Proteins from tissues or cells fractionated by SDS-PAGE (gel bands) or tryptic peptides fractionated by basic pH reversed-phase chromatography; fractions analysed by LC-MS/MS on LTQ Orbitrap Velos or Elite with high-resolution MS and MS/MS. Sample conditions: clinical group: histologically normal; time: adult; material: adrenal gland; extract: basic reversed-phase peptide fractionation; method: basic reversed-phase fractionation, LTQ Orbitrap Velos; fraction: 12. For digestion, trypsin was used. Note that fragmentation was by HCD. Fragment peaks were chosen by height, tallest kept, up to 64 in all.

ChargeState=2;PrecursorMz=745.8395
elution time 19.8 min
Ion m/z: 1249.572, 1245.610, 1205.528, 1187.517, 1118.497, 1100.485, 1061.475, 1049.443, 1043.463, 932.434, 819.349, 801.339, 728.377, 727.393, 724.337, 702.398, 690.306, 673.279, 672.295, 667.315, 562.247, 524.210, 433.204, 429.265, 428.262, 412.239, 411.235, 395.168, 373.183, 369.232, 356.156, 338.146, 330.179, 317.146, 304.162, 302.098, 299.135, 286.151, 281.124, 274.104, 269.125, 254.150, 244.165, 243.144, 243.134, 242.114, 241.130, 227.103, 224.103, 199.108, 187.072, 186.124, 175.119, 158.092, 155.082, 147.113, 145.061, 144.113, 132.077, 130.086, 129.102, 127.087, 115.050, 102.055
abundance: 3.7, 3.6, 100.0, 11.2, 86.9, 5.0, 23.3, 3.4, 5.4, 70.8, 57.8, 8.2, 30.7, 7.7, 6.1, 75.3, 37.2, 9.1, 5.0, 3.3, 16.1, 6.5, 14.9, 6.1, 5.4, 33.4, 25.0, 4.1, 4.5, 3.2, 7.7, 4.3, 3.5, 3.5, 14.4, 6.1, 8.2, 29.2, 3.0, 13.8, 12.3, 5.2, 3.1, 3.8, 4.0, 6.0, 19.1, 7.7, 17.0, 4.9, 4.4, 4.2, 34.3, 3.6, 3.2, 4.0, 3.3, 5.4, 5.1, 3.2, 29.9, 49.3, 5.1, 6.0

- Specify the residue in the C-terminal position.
  Arginine, symbol R.

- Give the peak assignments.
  {"175.12": "y1 +R", "304.16": "y2 +E", "433.20": "y3 +E", "562.25": "y4 +E", "690.31": "y5 +Q", "819.35": "y6 +E", "932.43": "y7 +L", "1061.48": "y8 +E", "1118.50": "y9 +G", "1205.53": "y10 +S", "667.32": "y11^2+ +K", "286.15": "b3 +(carb)-GGK", "373.18": "b4 +S", "1187.52": "b11", "158.09": "y1-NH3", "672.30": "y5-H2O", "673.28": "y5-NH3", "801.34": "y6-H2O", "1043.46": "y8-H2O", "1100.49": "y9-H2O", "269.13": "b3-NH3", "356.16": "b4-NH3", "145.06": "internal-SG", "186.12": "internal-GK", "187.07": "internal-GE", "243.13": "internal-EL", "274.10": "internal-SGE", "330.18": "internal-GKSG", "102.06": "imm E"}

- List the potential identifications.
  (carb)-GGKSGELEQEEER
Assignment confidence: 0.99

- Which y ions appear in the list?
  y1, y2, y3, y4, y5, y6, y7, y8, y9, y10 and y11.